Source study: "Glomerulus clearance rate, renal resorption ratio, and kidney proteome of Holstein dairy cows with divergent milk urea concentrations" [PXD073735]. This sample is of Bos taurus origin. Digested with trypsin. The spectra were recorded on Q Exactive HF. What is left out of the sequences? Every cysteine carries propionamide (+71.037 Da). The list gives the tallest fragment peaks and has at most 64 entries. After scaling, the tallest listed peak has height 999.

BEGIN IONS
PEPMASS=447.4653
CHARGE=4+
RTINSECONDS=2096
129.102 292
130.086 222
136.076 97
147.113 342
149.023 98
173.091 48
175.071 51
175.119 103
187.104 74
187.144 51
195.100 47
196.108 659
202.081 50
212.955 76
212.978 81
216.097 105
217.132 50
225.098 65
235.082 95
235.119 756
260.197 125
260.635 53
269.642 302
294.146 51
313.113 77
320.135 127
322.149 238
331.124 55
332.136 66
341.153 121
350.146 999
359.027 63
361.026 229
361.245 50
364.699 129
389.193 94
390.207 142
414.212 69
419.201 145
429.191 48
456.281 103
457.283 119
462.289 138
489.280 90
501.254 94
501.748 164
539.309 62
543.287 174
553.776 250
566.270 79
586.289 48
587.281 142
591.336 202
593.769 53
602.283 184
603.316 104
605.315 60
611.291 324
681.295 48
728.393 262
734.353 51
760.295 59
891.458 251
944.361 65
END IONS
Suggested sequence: PHSPFDSQYHETTLK
Certainty: 0.99
Formula: C80H115N21O26
Precursor mass error: -0.1 ppm
Backbone bonds with an ion: 12 of 14
Species: Bos taurus
Matched peaks: {"129.102": "y1-H2O", "130.086": "y1-NH3", "136.076": "immonium Y", "147.113": "y1", "216.097": "internal SQ", "225.098": "internal HS", "235.119": "b2", "260.197": "y2", "313.113": "internal DSQ-H2O", "322.149": "b3", "331.124": "internal DSQ", "341.153": "b6++", "361.245": "y3", "364.699": "y6++", "419.201": "b4", "429.191": "internal QYH", "462.289": "y4", "501.254": "y8-H2O++", "501.748": "y8-NH3++", "553.776": "y9++", "566.270": "b5", "591.336": "y5", "602.283": "y10-H2O++", "611.291": "y10++", "681.295": "b6", "728.393": "y6", "891.458": "y7"}